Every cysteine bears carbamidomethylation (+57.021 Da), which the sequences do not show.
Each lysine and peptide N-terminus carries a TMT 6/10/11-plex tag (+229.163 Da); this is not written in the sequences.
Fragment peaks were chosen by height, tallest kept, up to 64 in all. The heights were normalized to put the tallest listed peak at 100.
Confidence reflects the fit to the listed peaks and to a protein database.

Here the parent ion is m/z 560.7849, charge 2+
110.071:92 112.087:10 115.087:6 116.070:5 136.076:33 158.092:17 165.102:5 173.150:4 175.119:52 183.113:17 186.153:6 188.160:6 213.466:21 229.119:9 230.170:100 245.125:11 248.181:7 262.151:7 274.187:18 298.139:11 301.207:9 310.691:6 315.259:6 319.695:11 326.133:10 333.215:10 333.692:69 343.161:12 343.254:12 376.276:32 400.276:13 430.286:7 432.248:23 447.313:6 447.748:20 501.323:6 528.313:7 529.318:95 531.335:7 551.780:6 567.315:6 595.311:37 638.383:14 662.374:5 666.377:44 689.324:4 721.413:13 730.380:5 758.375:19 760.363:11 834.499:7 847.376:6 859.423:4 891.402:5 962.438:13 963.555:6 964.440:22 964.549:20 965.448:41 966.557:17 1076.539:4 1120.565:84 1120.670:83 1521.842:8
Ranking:
1. MAYYTSR (high)
Molecular formula: C47[13C]4H78N11[15N]O14S; Theoretical neutral mass: 1119.5586 Da; Mass error: -3.0 ppm; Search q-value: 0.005; Protein: Collagen alpha-1(XVI) chain (COL16A1, Q07092); Stretches of unproven order: none
Assignments:
112.087 R-NH3 immonium
136.076 Y immonium
158.092 y1-NH3
175.119 y1
230.170 tag ion
245.125 y2-NH3
262.151 y2
333.215 a1
432.248 b2
551.780 prec-H2O²⁺
567.315 a3
595.311 b3
689.324 y5
730.380 a4
758.375 b4
760.363 y6
859.423 b5
1120.565 prec

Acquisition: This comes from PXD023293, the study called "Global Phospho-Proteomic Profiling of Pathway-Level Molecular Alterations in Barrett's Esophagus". This one is from Homo sapiens. Conditions of this sample: material: esophageal biopsy; multiplexed: Barrett's esophagus, paired adjacent normal and non-Barrett's control biopsies. The protease here was trypsin. The data come from Q Exactive HF-X. Processing: isotope clusters collapsed and converted to charge 1; other peaks left as measured.